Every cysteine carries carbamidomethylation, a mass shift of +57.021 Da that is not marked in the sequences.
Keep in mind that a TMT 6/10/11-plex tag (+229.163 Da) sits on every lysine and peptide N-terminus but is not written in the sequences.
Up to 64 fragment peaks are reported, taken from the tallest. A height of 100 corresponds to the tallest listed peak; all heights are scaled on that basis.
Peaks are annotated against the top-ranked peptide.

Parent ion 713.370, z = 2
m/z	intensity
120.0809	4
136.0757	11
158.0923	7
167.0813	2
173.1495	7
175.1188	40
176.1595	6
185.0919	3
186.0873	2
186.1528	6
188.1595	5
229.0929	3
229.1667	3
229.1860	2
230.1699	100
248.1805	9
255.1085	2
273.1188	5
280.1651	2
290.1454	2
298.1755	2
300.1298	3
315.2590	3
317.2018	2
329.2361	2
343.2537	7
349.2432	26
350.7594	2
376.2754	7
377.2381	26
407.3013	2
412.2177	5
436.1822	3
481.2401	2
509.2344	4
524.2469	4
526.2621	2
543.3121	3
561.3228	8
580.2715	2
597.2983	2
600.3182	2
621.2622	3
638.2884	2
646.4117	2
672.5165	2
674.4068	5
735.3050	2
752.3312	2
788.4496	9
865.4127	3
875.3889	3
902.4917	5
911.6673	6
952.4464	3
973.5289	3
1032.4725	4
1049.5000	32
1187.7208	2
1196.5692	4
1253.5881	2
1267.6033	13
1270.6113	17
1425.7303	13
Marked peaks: 175.1188 (y1 +R) | 290.1454 (y2 +D) | 524.2469 (y4 +AY) | 638.2884 (y5 +N) | 752.3312 (y6 +N) | 865.4127 (y7 +L) | 952.4464 (y8 +S) | 1049.5000 (y9 +P) | 377.2381 (b1 +F) | 561.3228 (b3 +PS) | 674.4068 (b4 +L) | 788.4496 (b5 +N) | 902.4917 (b6 +N) | 973.5289 (b7 +A) | 158.0923 (y1-NH3) | 273.1188 (y2-NH3) | 436.1822 (y3-NH3) | 621.2622 (y5-NH3) | 735.3050 (y6-NH3) | 1032.4725 (y9-NH3) | 543.3121 (b3-H2O) | 349.2432 (a1) | 646.4117 (a4) | 1425.7303 (precursor) | 167.0813 (internal PS-H2O) | 185.0919 (internal PS) | 186.0873 (internal NA) | 229.0929 (internal NN) | 280.1651 (internal PSL-H2O) | 298.1755 (internal PSL) | 300.1298 (internal NNA) | 412.2177 (internal PSLN) | 526.2621 (internal PSLNN) | 597.2983 (internal PSLNNA) | 120.0809 (Imm-F) | 136.0757 (Imm-Y) | 230.1699 (tag ion)
Assignment: FPSLNNAYDR
ID confidence: confident
PTMs: only the fixed ones | Chemical formula: C61[13C]4H97N16[15N]O19 | Theoretical neutral mass: 1424.7251 Da | Matched intensity: 74% | Bond coverage: 9 of 9 | Precursor neutral mass: 1424.725 Da

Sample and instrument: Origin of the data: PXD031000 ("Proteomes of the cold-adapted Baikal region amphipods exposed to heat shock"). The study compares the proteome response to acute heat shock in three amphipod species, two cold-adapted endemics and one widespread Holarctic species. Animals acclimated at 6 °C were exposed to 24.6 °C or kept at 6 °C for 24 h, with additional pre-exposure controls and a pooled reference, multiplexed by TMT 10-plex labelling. Sample details: organism: Eulimnogammarus cyaneus; material: whole body; mixed conditions: heat shock (24.6 °C, 24 h), control 6 °C before and after exposition, pooled reference. Protease: trypsin. Run on Q Exactive. Processing: isotope clusters collapsed and converted to charge 1; other peaks left as measured.